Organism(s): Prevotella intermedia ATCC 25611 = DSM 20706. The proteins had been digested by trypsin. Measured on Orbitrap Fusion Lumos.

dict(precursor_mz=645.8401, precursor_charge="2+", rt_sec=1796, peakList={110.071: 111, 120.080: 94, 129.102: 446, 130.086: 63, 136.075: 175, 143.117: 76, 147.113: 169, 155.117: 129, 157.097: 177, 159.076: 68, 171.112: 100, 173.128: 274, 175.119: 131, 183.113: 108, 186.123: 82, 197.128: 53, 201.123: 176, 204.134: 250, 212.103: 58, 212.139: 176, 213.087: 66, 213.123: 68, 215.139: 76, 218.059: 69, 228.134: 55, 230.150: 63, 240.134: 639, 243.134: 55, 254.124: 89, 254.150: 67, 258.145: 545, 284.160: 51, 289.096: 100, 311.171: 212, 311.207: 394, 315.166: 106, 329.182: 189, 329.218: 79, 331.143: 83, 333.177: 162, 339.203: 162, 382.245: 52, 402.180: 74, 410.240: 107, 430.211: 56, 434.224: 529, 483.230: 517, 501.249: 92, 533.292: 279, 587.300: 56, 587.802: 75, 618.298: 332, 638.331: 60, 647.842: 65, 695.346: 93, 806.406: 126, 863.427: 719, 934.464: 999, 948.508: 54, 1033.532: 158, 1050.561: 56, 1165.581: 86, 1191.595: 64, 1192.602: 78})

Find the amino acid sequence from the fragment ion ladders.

The precursor ion at m/z 645.8401 carries charge 2+, so its neutral mass is 1289.666 Da.

y series, read from the C-terminus, beginning at water plus a proton (19.018):
y1 147.113: +128.095 = K
y2 204.134: +57.021 = G
y3 333.177: +129.043 = E
y4 434.224: +101.047 = T
y5 533.292: +99.068 = V
y7 806.406: +273.114 = a gap that may be C(+57.02) + L/I, or S + W (this step gives no order)
y8 863.427: +57.021 = G
y9 934.464: +71.037 = A
y10 1033.532: +99.068 = V
y12 1191.595: +158.063 = a gap that may be A + S, or G + T (this step gives no order)
Delta mass, final y ion to intact peptide (MH+): 99.08 = V

b ions read from the N-terminal end; the starting point is a proton (1.007):
b ion 157.097: +156.090 = a gap that may be R, or G + V (this step gives no order)
b ion 258.145: +101.048 = T

Given the precursor mass, the b ion at 157.097 and the y ion at 1191.595 break bonds that are 57.01 apart: G

Sequence with mass gaps: VGTVAG[273.114 Da]VTEGK.

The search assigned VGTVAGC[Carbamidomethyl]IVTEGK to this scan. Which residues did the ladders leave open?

273.114: C[Carbamidomethyl]I, 273.115 by calculation
The whole peptide comes to 1289.665 Da, against 1289.666 measured.

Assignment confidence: confident, 99%
What each peak is:
934.464 y9
863.427 y8
240.134 b3-18
258.145 b3
434.224 y4
129.102 a2
533.292 y5
173.128 internal TV-28
204.134 y2
329.182 internal GTVA
157.097 b2
201.123 internal TV
147.113 y1
339.203 b4-18
333.177 y3
1033.532 y10
806.406 y7
183.113 internal TV-18
410.240 b5-18
315.166 y3-18
289.096 internal AGC[Carbamidomethyl]
171.112 internal VA
331.143 internal GC[Carbamidomethyl]I
186.123 y2-18
1192.602 y12 13C
143.117 internal VA-28
587.802 y12-18^2+ 13C
402.180 internal AGC[Carbamidomethyl]I
218.059 internal GC[Carbamidomethyl]
159.076 internal GT
1191.595 y12
130.086 y1-17
230.150 a3
430.211 internal GC[Carbamidomethyl]IV
587.300 y12-18^2+
228.134 internal VAG